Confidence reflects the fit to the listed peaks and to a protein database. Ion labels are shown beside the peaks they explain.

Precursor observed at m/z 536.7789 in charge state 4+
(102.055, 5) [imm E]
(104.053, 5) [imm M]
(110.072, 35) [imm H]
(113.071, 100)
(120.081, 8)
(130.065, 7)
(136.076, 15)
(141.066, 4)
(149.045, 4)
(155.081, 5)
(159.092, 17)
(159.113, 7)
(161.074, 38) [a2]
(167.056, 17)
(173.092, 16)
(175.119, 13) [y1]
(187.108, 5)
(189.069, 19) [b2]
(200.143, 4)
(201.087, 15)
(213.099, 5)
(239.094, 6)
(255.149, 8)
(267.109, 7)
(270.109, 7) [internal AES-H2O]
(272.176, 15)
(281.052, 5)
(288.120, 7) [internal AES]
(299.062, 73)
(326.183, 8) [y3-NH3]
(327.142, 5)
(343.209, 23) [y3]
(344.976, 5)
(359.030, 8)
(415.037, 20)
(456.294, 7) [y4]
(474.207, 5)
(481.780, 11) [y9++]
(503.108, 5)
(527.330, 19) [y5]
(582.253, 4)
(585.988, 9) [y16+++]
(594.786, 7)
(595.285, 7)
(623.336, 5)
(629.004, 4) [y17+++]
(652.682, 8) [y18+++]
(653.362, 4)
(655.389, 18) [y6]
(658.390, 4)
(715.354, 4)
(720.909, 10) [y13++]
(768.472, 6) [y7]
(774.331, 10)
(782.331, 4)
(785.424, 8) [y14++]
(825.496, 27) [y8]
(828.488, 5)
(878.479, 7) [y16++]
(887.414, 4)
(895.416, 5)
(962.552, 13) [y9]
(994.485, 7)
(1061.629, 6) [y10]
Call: GMAESVEHEIVHGLQALPAR (prob. 99%)
Monoisotopic mass: 2143.0844 Da
Intensity explained: 40%
Backbone bonds with an ion: 14 of 19
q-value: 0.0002
Observed mass: 2143.086 Da

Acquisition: Digested with trypsin. Acquired on Q Exactive.